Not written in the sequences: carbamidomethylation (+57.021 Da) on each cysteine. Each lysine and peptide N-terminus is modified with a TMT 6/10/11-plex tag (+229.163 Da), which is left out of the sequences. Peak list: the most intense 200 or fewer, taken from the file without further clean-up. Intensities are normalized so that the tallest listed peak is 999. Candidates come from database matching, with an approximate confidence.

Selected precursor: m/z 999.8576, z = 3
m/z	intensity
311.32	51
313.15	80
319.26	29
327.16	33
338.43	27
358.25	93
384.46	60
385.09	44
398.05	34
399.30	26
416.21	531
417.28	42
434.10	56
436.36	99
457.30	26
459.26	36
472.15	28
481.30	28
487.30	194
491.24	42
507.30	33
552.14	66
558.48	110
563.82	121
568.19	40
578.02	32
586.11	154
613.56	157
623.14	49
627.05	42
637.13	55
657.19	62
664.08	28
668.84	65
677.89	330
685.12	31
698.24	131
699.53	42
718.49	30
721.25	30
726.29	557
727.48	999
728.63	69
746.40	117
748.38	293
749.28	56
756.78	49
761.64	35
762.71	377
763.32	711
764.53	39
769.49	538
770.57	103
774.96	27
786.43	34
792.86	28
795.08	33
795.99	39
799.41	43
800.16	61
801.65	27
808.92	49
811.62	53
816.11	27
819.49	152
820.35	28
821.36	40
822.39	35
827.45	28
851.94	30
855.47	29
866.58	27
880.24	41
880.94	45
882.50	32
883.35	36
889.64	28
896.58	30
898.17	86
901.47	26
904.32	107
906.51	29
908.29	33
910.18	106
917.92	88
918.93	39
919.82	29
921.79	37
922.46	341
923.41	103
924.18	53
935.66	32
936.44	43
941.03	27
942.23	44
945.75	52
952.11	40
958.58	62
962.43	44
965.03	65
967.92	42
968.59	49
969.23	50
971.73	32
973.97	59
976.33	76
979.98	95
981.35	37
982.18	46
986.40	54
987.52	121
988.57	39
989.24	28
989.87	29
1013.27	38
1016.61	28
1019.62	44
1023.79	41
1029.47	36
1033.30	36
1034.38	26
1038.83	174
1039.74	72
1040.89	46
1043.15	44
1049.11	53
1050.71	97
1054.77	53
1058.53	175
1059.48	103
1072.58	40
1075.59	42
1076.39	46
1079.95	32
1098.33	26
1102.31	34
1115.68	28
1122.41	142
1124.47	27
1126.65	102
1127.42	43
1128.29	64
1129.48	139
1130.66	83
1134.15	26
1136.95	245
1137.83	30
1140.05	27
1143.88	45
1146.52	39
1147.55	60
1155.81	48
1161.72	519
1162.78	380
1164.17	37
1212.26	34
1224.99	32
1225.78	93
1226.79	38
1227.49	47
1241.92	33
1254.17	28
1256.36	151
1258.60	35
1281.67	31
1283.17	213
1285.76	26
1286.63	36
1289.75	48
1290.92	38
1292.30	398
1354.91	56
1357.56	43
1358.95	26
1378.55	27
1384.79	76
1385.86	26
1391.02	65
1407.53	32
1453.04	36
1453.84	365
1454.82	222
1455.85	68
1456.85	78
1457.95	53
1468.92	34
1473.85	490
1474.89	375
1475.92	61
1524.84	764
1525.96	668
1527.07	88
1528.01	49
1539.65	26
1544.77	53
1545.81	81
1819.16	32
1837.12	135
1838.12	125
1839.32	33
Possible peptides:
1) QTPAAAPMEVEVAPSQPAAPVPAAAPTQA	high
Modified residues: only the fixed ones; Chemical formula: C129[13C]4H214N33[15N]O42S; Calculated monoisotopic mass: 2996.5480 Da; Mass error: +1.0 ppm; Explained intensity: 48%; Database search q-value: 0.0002; Protein match: CLASP N-terminal domain-containing protein (PAPYR_1986, A0ABQ8UV36); Observed mass: 2996.551 Da
Fragment ions: 319.26 (y3) | 358.25 (b1) | 416.21 (y4) | 417.28 (y4 13C) | 459.26 (b2) | 487.30 (y5) | 558.48 (y6) | 563.82 (b9²⁺) | 613.56 (b10²⁺) | 677.89 (b11²⁺) | 726.29 (y8) | 727.48 (b12²⁺) | 769.49 (b6) | 770.57 (b6 13C) | 866.58 (b7) | 910.18 (b16-H2O²⁺) | 922.46 (y10) | 923.41 (y10 13C) | 1038.83 (b19²⁺) | 1126.65 (b9) | 1136.95 (b21²⁺) | 1161.72 (y13) | 1162.78 (y13 13C) | 1225.78 (b10) | 1226.79 (b10 13C) | 1256.36 (b24²⁺) | 1289.75 (y14) | 1290.92 (y14 13C) | 1453.84 (b12) | 1473.85 (y16) | 1474.89 (y16 13C) | 1524.84 (b13) | 1525.96 (b13 13C) | 1544.77 (y17) | 1837.12 (b16) | 1838.12 (b16 13C)

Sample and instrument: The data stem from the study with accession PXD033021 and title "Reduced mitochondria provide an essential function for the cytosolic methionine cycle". Species: Paratrimastix pyriformis. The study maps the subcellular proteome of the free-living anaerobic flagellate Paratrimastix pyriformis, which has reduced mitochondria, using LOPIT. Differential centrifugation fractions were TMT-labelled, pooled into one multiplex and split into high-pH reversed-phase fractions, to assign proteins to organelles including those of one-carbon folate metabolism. Conditions of this sample: material: cells; tmt channels: differential centrifugation subcellular fractions (LOPIT). Digestion protease: trypsin. The fragmentation method was CID, and the measurements were made on Orbitrap Fusion. Fragments were measured at unit resolution, so match them within 0.5 m/z.